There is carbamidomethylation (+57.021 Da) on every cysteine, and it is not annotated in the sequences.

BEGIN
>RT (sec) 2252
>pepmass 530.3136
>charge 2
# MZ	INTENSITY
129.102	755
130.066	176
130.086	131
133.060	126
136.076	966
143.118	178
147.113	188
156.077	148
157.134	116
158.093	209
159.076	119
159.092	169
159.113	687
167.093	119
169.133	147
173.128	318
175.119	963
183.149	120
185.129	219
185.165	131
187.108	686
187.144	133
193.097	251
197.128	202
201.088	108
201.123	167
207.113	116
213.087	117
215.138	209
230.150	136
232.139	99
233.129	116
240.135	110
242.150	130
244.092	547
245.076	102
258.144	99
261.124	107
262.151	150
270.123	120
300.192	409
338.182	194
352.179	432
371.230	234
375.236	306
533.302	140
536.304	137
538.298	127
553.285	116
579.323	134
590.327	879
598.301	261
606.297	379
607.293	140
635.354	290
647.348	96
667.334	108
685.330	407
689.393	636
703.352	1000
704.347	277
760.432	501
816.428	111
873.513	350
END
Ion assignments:
ion	m/z
y1	175.119
y6	590.327
a2	159.113
b2	187.108
y7	689.393
y8	760.432
b3	300.192
y9	873.513
b4	371.230
y1-NH3	158.093
y5	533.302
int VGT-H2O	240.135
int VGT	258.144
y2	232.139
Putative IDs:
  SVLAVGTVTGR | 99%
Monoisotopic mass: 1058.6084 Da
Precursor mass error: +4.0 ppm
Cleavages seen: 7 of 10
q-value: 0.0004
From protein: Echinoderm microtubule-associated protein-like 2 (EML2, O95834)
Location: 431-441
Organism: Homo sapiens
Observed mass: 1058.613 Da

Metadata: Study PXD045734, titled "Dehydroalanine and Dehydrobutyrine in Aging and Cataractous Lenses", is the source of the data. The sample material stems from Homo sapiens. Sample details: material: lens fiber cells; extract: urea-insoluble fraction; lens region: outer nucleus. Enzyme: trypsin. Measured on Q Exactive (HCD).